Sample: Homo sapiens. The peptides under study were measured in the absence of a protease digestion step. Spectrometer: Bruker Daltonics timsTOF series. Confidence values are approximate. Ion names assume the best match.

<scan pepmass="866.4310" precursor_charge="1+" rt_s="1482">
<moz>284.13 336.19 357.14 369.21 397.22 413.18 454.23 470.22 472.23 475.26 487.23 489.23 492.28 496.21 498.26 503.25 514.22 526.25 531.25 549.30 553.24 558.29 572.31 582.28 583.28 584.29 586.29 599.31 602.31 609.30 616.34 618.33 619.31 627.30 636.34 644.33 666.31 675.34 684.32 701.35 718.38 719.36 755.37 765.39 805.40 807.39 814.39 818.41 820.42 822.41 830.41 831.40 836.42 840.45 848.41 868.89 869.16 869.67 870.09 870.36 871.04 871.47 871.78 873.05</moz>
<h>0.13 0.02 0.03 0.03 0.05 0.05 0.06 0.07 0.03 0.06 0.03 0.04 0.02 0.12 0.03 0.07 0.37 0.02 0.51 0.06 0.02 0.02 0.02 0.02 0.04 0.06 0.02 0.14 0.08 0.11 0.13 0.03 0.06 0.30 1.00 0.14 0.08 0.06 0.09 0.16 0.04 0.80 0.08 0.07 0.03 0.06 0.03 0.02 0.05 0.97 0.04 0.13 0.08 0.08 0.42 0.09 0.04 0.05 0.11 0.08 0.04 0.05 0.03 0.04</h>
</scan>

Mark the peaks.
y3	336.19
b4-H2O	357.14
y4-NH3	475.26
a5	503.25
b5-NH3	514.22
b5	531.25
y5	549.30
a6	616.34
y6-H2O	618.33
y6-NH3	619.31
b6-NH3	627.30
y6	636.34
b6	644.33
b7-NH3	684.32
b7	701.35
y7	765.39
precursor-H2O	848.41

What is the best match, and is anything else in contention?
TESGRIGF - 99%

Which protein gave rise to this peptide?
Integrin beta-2 (ITGB2, P05107), residues 161 to 168.

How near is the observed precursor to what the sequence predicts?
The theoretical m/z is 866.4367, which gives an error of -6.5 ppm.

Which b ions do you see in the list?
b5, b6 and b7.